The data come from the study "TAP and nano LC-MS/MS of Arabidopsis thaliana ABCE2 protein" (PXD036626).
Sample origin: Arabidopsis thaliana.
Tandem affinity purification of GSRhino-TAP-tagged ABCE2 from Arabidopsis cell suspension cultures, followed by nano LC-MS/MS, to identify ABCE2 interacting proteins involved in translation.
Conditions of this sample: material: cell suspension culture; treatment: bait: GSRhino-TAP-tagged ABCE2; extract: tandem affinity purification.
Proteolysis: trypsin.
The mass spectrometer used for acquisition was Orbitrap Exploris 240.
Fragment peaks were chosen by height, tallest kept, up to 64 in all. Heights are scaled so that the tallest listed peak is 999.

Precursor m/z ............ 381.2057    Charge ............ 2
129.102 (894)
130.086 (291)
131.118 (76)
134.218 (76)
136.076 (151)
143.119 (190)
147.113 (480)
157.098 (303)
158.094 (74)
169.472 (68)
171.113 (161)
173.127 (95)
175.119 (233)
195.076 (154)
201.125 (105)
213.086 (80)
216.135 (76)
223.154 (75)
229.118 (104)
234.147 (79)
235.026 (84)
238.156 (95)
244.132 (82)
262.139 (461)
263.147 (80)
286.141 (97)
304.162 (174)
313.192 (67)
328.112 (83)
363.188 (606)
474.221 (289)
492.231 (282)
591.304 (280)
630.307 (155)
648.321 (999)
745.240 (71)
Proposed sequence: IGVETDK, confident, 99%
Modified residues: none | Error: +0.2 ppm
Peaks accounted for:
129.102 → y1-H2O
130.086 → y1-NH3
143.119 → a2
147.113 → y1
157.098 → int. GV
171.113 → b2
201.125 → int. VE-CO
229.118 → int. VE
244.132 → y2-H2O
262.139 → y2
286.141 → int. GVE
363.188 → y3
474.221 → y4-H2O
492.231 → y4
591.304 → y5
630.307 → y6-H2O
648.321 → y6